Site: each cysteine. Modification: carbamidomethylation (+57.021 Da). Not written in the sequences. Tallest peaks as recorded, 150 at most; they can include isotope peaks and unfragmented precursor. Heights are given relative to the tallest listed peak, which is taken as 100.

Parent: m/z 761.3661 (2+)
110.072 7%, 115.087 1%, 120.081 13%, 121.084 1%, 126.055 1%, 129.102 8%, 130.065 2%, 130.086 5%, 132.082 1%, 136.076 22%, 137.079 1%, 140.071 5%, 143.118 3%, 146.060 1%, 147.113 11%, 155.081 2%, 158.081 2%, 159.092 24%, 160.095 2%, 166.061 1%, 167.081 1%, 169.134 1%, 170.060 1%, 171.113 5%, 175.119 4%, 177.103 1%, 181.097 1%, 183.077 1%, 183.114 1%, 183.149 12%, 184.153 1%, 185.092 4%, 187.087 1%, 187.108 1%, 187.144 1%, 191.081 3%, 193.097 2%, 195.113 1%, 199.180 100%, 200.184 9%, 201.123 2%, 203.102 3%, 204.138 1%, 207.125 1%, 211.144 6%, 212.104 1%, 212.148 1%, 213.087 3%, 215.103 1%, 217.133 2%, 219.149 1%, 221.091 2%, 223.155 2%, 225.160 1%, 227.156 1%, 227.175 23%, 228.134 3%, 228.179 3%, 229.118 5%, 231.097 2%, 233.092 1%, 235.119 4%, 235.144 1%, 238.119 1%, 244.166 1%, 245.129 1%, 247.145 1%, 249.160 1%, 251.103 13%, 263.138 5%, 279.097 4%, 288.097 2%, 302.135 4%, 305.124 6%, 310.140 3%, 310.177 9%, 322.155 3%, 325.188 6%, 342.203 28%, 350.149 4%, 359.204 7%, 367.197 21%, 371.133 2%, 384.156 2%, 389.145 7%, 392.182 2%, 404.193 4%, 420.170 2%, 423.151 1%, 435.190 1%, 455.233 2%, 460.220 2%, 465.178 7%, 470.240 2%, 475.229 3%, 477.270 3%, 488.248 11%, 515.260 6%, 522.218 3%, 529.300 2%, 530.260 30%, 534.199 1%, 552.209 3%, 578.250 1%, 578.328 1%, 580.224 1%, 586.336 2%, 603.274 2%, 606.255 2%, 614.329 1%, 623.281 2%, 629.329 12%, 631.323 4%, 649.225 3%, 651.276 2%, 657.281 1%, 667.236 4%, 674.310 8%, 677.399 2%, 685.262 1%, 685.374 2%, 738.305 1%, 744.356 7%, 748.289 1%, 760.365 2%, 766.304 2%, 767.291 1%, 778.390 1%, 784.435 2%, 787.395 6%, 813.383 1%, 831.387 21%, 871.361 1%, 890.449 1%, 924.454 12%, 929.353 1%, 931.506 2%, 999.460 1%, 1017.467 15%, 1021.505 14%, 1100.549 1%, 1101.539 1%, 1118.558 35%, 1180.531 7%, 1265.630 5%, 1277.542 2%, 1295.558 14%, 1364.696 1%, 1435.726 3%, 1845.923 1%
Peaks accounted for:
m/z 147.11: y1
m/z 310.18: y2
m/z 367.20: y3
m/z 530.26: y4
m/z 629.33: y5
m/z 744.36: y6
m/z 831.39: y7
m/z 1017.47: y8
m/z 1180.53: y9
m/z 1295.56: y10
m/z 227.18: b2
m/z 342.20: b3
m/z 129.10: y1-H2O
m/z 130.09: y1-NH3
m/z 813.38: y7-H2O
m/z 999.46: y8-H2O
m/z 1277.54: y10-H2O
m/z 199.18: a2
m/z 187.11: internal DV-CO
m/z 193.10: internal YG-CO
m/z 201.12: internal ID-CO
m/z 215.10: internal DV
m/z 221.09: internal YG
m/z 229.12: internal ID
m/z 235.14: internal VY-CO
m/z 251.10: internal DY-CO
m/z 263.14: internal VY
m/z 279.10: internal DY
m/z 302.14: internal SDV
m/z 322.16: internal YW-CO
m/z 350.15: internal YW
m/z 371.13: internal WSD-H2O
m/z 384.16: internal YGY
m/z 389.15: internal WSD
m/z 392.18: internal IDY
m/z 435.19: internal DVYG
m/z 465.18: internal DYW
m/z 552.21: internal DYWS
m/z 136.08: immonium Y
m/z 159.09: immonium W
m/z 137.08: immonium Y iso1
m/z 160.10: immonium W iso1
m/z 200.18: a2 iso1
m/z 228.18: b2 iso1
Potential peptides:
  LIDYWSDVYGYK, 99%
Modifications: none
Calculated mass: 1520.7187 Da
Mass error: -0.7 ppm
Matched intensity: 59%
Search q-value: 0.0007
Neutral mass: 1520.718 Da
Order not fixed by the main ion series: none

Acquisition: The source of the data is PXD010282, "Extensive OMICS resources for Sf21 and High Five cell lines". The study's record names Spodoptera frugiperda and Trichoplusia ni. Sample conditions: strain: Sf21; material: cells; extract: tryptic peptides, high pH reversed-phase prefractionated; method: MaxQuant Andromeda peak list, HCD FTMS. The protease here was trypsin. Peaks come from MaxQuant's processed lists, in which most multiply charged fragments are given as 1+.